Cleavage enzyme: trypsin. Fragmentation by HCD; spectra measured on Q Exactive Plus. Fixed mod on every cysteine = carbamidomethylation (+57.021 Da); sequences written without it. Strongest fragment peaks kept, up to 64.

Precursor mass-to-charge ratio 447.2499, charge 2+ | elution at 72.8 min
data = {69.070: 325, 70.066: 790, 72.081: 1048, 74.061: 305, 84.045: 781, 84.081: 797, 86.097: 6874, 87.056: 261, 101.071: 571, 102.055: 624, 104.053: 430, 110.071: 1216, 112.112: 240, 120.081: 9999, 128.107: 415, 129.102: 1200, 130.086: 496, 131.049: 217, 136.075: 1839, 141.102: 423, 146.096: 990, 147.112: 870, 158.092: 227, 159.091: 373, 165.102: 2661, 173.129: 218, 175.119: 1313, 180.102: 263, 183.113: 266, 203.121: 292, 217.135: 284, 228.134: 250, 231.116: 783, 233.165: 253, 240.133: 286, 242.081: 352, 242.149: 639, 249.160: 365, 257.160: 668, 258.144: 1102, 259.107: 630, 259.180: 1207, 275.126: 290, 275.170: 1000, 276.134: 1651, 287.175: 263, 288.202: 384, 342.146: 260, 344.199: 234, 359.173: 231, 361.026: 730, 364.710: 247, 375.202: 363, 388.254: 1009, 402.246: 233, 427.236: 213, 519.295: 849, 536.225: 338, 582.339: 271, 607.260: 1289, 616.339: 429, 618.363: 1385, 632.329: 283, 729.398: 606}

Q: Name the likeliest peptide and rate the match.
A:
1) FQVMIQK, 99%

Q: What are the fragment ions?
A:
72.08  V immonium
84.05  Q-NH3 immonium
84.08  K-NH3 immonium
86.10  L/I immonium
101.07  Q immonium
104.05  M immonium
120.08  F immonium
129.10  y1-H2O
130.09  y1-NH3
147.11  y1
203.12  int(VM-CO)
228.13  int(QV)
231.12  int(VM)
242.15  int(IQ)
257.16  y2-H2O
258.14  y2-NH3
259.11  b2-NH3
275.17  y2
276.13  b2
344.20  int(VMI)
359.17  int(QVM)
375.20  b3
388.25  y3
519.30  y4
618.36  y5
729.40  y6-NH3

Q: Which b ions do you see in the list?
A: b2 and b3.

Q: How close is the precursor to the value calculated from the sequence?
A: Theoretical m/z = 447.2493, thus error = +1.3 ppm.